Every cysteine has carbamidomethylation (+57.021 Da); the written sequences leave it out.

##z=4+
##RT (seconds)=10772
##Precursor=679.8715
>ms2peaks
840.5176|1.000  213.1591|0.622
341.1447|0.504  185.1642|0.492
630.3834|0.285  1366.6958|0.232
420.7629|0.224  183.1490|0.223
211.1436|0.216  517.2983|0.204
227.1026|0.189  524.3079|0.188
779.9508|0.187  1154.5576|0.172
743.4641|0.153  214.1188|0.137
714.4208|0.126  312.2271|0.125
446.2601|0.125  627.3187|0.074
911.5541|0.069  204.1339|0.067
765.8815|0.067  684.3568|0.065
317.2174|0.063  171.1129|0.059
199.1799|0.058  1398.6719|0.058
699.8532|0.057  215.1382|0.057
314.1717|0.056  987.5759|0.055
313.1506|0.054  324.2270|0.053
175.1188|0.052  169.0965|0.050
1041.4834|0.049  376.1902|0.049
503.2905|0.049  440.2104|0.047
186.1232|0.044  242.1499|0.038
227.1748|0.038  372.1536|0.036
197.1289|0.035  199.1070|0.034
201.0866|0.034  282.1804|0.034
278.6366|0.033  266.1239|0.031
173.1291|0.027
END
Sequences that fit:
#1 VLVADNAAYAHQLPENVAPLIAELGK (90%)
Modifications: none
Chemical formula: C123H198N32O37
Calculated monoisotopic mass: 2715.4596 Da
Mass error: -1.0 ppm
Explained intensity: 80%
Source protein: Electron transfer flavoprotein subunit alpha (etfA, Q9HZP7)
Protein's organism: Pseudomonas aeruginosa
Precursor neutral mass: 2715.457 Da
Annotated peaks:
m/z 840.5176: y8
m/z 213.1591: b2
m/z 341.1447: PEN internal
m/z 185.1642: a2
m/z 630.3834: y6
m/z 420.7629: y8++
m/z 183.1490: LP-CO internal
m/z 211.1436: LP internal
m/z 517.2983: y5
m/z 227.1026: PE internal
m/z 524.3079: PLIAE internal
m/z 743.4641: y7
m/z 214.1188: NV internal
m/z 312.2271: b3
m/z 446.2601: y4
m/z 627.3187: b12++
m/z 911.5541: y9
m/z 204.1339: y2
m/z 317.2174: y3
m/z 171.1129: VA internal
m/z 199.1799: LI-CO internal
m/z 314.1717: IAE internal
m/z 324.2270: PLI internal
m/z 169.0965: AP internal
m/z 440.2104: PENV internal
m/z 186.1232: y2-H2O
m/z 242.1499: QL internal
m/z 227.1748: LI internal
m/z 372.1536: ADNA internal
m/z 199.1070: PE-CO internal
m/z 201.0866: AE internal
m/z 282.1804: APL internal
m/z 266.1239: HQ internal

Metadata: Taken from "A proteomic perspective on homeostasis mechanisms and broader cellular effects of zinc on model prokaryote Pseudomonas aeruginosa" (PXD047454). Species: Pseudomonas aeruginosa PAO1. Conditions of this sample: material: cells; medium: M9 minimal medium; time: 16 h (mid-log phase). Cleaved with trypsin. Acquired on Q Exactive.